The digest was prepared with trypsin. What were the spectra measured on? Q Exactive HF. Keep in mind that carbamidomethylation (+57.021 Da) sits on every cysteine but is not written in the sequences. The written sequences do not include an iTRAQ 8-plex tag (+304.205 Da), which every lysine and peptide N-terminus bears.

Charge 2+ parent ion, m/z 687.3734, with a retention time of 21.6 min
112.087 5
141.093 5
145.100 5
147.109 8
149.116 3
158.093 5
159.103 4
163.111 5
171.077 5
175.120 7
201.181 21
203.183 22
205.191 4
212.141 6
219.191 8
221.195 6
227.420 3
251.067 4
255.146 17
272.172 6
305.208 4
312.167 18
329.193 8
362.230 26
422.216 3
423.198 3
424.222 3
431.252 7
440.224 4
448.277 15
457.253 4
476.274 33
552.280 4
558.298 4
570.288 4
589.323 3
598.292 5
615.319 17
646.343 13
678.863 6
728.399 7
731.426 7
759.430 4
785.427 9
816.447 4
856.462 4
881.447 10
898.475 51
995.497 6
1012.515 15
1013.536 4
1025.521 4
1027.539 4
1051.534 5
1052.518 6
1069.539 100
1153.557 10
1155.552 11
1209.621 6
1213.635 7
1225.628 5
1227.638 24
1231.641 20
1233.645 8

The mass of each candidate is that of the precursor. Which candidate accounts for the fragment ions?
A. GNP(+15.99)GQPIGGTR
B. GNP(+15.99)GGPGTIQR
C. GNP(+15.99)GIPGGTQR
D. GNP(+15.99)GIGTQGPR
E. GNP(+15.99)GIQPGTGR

Pick D, GNP(+15.99)GIGTQGPR.

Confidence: 90%
Peaks accounted for:
ion	m/z
immonium R-NH3	112.087
y1-NH3	158.093
internal P(+15.99)G	171.077
y1	175.120
y2-NH3	255.146
y2	272.172
y3-NH3	312.167
y3	329.193
b1	362.230
y4-NH3	440.224
a2	448.277
y4	457.253
b2	476.274
y5	558.298
internal P(+15.99)GIGTQ	570.288
b3	589.323
y6-NH3	598.292
y6	615.319
b4	646.343
p-NH3^2	678.863
y7	728.399
b5	759.430
y8	785.427
b6	816.447
y9-NH3	881.447
y9	898.475
y10-NH3	995.497
y10	1012.515
b8-H2O	1027.539